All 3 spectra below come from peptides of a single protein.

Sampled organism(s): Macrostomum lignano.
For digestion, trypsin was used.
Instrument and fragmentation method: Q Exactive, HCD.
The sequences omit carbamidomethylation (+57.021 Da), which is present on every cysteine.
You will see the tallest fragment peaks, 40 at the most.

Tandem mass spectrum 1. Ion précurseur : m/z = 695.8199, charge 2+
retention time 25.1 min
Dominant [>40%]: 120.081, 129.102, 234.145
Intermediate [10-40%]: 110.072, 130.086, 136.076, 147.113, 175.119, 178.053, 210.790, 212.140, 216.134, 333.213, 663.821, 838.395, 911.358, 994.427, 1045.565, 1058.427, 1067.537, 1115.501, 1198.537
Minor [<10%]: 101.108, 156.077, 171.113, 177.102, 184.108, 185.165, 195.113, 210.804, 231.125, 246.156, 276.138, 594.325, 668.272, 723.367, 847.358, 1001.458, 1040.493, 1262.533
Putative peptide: KM[+15.9949]NYDENFVSK
Confidence: very strong, 99%
Labelled peaks: 147.113 is y1 | 234.145 is y2 | 333.213 is y3 | 594.325 is y5 | 723.367 is y6 | 838.395 is y7 | 1001.458 is y8 | 1115.501 is y9 | 1262.533 is y10 | 276.138 is b2 | 668.272 is b5 | 911.358 is b7 | 1058.427 is b8 | 129.102 is y1-H2O | 130.086 is y1-NH3 | 216.134 is y2-H2O | 1198.537 is y10-CH4SO | 212.140 is b2-CH4SO | 847.358 is b7-CH4SO | 994.427 is b8-CH4SO | 101.108 is a1 | 663.821 is prec-CH4SO++ | 120.081 is immonium F | 136.076 is immonium Y

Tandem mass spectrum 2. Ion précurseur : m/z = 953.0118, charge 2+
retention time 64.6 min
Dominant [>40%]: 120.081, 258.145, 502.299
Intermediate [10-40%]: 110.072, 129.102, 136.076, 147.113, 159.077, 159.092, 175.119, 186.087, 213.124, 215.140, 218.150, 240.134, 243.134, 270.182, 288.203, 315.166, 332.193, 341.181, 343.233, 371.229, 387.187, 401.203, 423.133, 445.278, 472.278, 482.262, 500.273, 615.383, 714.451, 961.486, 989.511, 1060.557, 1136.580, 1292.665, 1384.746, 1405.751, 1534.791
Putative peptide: TGVIELGVFCDVLGLNAK
Confidence: very strong, 99%
Labelled peaks: 147.113 is y1 | 218.150 is y2 | 332.193 is y3 | 445.278 is y4 | 502.299 is y5 | 615.383 is y6 | 714.451 is y7 | 989.511 is y9 | 1136.580 is y10 | 1292.665 is y12 | 1405.751 is y13 | 1534.791 is y14 | 159.077 is b2 | 258.145 is b3 | 371.229 is b4 | 500.273 is b5 | 129.102 is y1-H2O | 315.166 is y3-NH3 | 240.134 is b3-H2O | 482.262 is b5-H2O | 343.233 is a4 | 472.278 is a5 | 186.087 is NA internal | 215.140 is IE-CO internal | 243.134 is IE internal | 270.182 is GVI internal | 423.133 is FCD internal | 120.081 is immonium F

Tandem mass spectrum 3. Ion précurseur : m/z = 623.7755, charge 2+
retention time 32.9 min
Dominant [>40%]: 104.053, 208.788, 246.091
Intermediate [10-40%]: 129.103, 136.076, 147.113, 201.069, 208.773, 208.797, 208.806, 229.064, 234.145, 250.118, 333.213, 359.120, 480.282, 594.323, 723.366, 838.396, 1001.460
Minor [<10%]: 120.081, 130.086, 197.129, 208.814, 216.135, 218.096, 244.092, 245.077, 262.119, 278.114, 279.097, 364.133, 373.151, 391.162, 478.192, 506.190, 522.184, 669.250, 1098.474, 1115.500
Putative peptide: MNYDENFVSK
Confidence: very strong, 99%
Labelled peaks: 147.113 is y1 | 234.145 is y2 | 333.213 is y3 | 480.282 is y4 | 594.323 is y5 | 723.366 is y6 | 838.396 is y7 | 1001.460 is y8 | 1115.500 is y9 | 246.091 is b2 | 129.103 is y1-H2O | 130.086 is y1-NH3 | 216.135 is y2-H2O | 1098.474 is y9-NH3 | 229.064 is b2-NH3 | 218.096 is a2 | 244.092 is EN internal | 245.077 is DE internal | 250.118 is NY-CO internal | 262.119 is NF internal | 278.114 is NY internal | 279.097 is YD internal | 359.120 is DEN internal | 373.151 is ENF-H2O internal | 391.162 is ENF internal | 506.190 is DENF internal | 522.184 is NYDE internal | 104.053 is immonium M | 120.081 is immonium F | 136.076 is immonium Y

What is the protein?
EF-hand domain-containing protein (A0A1I8GCD0).

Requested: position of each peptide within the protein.
KMNYDENFVSK (30-40), MNYDENFVSK (31-40), TGVIELGVFCDVLGLNAK (50-67).

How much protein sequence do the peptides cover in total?
29 of 171 residues, which is 17%.